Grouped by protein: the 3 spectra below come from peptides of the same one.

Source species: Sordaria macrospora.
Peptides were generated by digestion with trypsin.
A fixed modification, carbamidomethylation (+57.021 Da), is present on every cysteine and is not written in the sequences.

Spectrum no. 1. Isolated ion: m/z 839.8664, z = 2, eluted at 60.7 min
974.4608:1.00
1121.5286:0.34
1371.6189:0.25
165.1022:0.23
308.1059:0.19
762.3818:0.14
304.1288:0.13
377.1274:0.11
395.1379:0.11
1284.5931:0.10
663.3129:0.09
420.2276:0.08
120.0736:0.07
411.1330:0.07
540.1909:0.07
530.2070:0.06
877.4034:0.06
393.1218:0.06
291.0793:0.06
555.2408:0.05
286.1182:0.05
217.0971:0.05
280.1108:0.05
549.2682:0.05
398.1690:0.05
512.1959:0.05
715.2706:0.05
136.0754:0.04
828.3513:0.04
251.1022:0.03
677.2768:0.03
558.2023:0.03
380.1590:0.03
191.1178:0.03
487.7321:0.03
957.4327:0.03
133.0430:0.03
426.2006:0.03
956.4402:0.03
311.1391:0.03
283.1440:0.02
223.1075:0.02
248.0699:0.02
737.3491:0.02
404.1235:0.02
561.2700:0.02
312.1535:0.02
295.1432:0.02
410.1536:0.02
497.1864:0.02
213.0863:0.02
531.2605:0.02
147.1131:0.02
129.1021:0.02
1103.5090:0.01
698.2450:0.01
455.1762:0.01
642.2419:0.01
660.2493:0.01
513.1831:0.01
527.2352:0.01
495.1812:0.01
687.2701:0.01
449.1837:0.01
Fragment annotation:
129.1021 y1-H2O
133.0430 imm C(cam)
136.0754 imm Y
147.1131 y1
213.0863 PD internal
223.1075 SY-CO internal
248.0699 CS internal
251.1022 SY internal
280.1108 a2
283.1440 YF-CO internal
308.1059 b2
311.1391 YF internal
312.1535 PDV internal
377.1274 b3-H2O
380.1590 SYF-H2O internal
393.1218 CSY-H2O internal
395.1379 b3
398.1690 SYF internal
404.1235 NEC internal
411.1330 CSY internal
420.2276 y3
426.2006 PDVN internal
487.7321 y8^2
530.2070 a4
531.2605 y4-H2O
540.1909 b4-H2O
549.2682 y4
555.2408 PDVNE internal
558.2023 b4
561.2700 y9^2
663.3129 y5
715.2706 PDVNEC internal
762.3818 y6
877.4034 y7
957.4327 y8-NH3
974.4608 y8
1103.5090 y9-H2O
1121.5286 y9
1284.5931 y10
1371.6189 y11
First choice: FCSYFPDVNECIK (secure)

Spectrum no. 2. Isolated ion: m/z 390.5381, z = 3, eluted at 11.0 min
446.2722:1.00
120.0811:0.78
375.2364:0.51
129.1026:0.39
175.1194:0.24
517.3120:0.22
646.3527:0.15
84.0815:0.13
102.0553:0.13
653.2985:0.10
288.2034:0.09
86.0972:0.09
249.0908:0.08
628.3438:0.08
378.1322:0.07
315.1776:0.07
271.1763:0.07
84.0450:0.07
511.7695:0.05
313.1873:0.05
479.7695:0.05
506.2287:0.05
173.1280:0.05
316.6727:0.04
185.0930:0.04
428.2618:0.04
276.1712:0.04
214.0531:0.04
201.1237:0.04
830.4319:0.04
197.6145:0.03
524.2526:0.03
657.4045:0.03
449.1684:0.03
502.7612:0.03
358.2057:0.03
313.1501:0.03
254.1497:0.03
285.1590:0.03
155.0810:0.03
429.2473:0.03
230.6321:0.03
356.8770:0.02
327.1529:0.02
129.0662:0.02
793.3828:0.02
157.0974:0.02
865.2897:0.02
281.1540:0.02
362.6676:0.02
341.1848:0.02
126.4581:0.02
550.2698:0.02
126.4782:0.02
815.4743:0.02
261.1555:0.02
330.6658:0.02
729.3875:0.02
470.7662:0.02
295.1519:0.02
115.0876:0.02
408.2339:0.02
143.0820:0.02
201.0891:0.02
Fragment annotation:
84.0450 imm E-H2O
84.0815 imm K-NH3
86.0972 imm L/I
102.0553 imm E
115.0876 AA-CO internal
120.0811 imm F
143.0820 AA internal
173.1280 SL-CO internal
175.1194 y1
201.0891 EA internal
201.1237 SL internal
249.0908 TM(+15.99) internal
271.1763 y2-NH3
276.1712 b2
288.2034 y2
327.1529 b5^2
358.2057 y3-NH3
362.6676 b6^2
375.2364 y3
378.1322 TM(+15.99)E internal
428.2618 y4-H2O
429.2473 y4-NH3
446.2722 y4
449.1684 TM(+15.99)EA internal
479.7695 y9-CH4SO^2
502.7612 y9-H2O^2
506.2287 KTM(+15.99)E internal
511.7695 y9^2
517.3120 y5
524.2526 b4
628.3438 y6-H2O
646.3527 y6
653.2985 b5
729.3875 y7-CH4SO
793.3828 y7
First choice: FKTM(+15.99)EAASLR (secure)

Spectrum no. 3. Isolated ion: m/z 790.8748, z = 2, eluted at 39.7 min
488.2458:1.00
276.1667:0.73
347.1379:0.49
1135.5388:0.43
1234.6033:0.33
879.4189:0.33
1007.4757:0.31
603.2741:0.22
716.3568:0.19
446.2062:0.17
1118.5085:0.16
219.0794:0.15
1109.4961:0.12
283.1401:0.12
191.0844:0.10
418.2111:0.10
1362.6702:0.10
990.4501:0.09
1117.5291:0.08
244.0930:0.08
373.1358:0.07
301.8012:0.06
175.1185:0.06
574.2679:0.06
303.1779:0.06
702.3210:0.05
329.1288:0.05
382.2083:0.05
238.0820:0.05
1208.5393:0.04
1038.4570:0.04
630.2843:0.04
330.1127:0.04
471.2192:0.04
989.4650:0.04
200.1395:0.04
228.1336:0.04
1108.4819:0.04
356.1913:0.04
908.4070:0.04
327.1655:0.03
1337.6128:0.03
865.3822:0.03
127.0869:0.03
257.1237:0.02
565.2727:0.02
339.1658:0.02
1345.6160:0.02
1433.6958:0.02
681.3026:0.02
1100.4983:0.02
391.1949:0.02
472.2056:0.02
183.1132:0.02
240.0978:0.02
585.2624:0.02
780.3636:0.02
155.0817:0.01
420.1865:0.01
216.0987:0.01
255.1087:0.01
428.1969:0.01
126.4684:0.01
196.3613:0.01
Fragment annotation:
155.0817 b2-CH4SO
175.1185 y1
191.0844 a2
200.1395 QV-CO internal
219.0794 b2
228.1336 QV internal
257.1237 QQ internal
276.1667 y2
283.1401 b3-CH4SO
329.1288 b3-H2O
330.1127 b3-NH3
347.1379 b3
356.1913 QVQ internal
382.2083 b4-CH4SO
391.1949 y3
418.2111 a4
420.1865 QQY internal
428.1969 b4-H2O
446.2062 b4
471.2192 y4-NH3
488.2458 y4
574.2679 b5
585.2624 y5-H2O
603.2741 y5
702.3210 b6
716.3568 y6
865.3822 b7
879.4189 y7
989.4650 y8-H2O
990.4501 y8-NH3
1007.4757 y8
1117.5291 y9-H2O
1118.5085 y9-NH3
1135.5388 y9
1234.6033 y10
1362.6702 y11
1433.6958 y12
First choice: M(+15.99)AQVQQYLDPDTR (secure)
Probably co-isolated: NEEVAEEVDFDQR (2+), giving b2 244.0930, y2 303.1779, b3 373.1358, b4 472.2056, y4 565.2727, y7 908.4070, y9 1108.4819

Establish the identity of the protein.
BAR domain-containing protein (SMACR_03144, A0A8S9A0L1).

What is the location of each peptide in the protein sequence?
FKTMEAASLR (39-48), FCSYFPDVNECIK (121-133), MAQVQQYLDPDTR (221-233).

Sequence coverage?
In residues: 36 of 261, or 14%.